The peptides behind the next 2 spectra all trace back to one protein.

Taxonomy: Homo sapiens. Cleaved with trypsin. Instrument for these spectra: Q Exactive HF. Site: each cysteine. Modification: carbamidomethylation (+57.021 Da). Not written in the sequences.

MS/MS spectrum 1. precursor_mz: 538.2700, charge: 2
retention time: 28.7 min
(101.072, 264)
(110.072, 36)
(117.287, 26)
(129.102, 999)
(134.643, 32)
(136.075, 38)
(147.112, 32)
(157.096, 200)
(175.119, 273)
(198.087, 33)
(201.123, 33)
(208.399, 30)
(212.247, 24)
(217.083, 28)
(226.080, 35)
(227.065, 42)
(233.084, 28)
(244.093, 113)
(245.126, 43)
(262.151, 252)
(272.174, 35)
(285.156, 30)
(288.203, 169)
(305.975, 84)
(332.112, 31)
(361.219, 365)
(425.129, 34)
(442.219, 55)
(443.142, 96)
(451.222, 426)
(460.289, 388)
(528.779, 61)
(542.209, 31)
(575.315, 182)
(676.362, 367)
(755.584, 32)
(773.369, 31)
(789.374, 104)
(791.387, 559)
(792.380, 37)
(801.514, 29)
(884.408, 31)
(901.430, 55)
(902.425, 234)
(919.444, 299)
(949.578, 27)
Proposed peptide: GVQDTDVVSR
Confidence: fairly confident, 90%
Competing matches: -
Interpreted peaks: a2 (129.10), y7 (791.39), y8-H2O(2+) (451.22), y4 (460.29), y6 (676.36), y3 (361.22), y8 (919.44), y1 (175.12), immonium Q (101.07), y2 (262.15), y8-NH3 (902.43), b2 (157.10), y5 (575.32), internal QD (244.09), b9 (901.43), y2-NH3 (245.13), b9-NH3 (884.41), b3 (285.16), internal DT (217.08)

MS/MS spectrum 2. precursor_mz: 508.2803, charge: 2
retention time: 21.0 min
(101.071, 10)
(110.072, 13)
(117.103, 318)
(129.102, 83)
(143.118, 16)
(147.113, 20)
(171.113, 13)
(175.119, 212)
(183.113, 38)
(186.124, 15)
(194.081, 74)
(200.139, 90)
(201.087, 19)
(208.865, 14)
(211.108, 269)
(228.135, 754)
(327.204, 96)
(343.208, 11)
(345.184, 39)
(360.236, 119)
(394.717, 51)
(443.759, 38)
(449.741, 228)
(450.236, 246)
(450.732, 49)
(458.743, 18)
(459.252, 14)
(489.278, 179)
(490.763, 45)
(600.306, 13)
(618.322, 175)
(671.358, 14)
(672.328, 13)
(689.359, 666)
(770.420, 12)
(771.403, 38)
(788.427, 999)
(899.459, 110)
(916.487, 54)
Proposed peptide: VQVAEEGKR
Confidence: confident, 99%
Competing matches: -
Interpreted peaks: y7 (788.43), b2 (228.14), y6 (689.36), b2-NH3 (211.11), y8-NH3(2+) (450.24), y8-H2O(2+) (449.74), y1 (175.12), y4 (489.28), y5 (618.32), y3 (360.24), y8-NH3 (899.46), b3 (327.20), a2 (200.14), y8 (916.49), y7(2+) (394.72), y6(2+) (345.18), y7-NH3 (771.40), internal AE (201.09), y8(2+) (458.74), internal VA-CO (143.12), internal GK (186.12), y6-NH3 (672.33), internal VA (171.11), y5-H2O (600.31), y7-H2O (770.42), y3-NH3 (343.21), immonium Q (101.07)

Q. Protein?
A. Hexokinase HKDC1 (HKDC1, Q2TB90).

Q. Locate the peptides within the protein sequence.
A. VQVAEEGKR (95-103), GVQDTDVVSR (179-188).

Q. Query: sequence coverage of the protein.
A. Covered: 19 of 917 residues = 2%.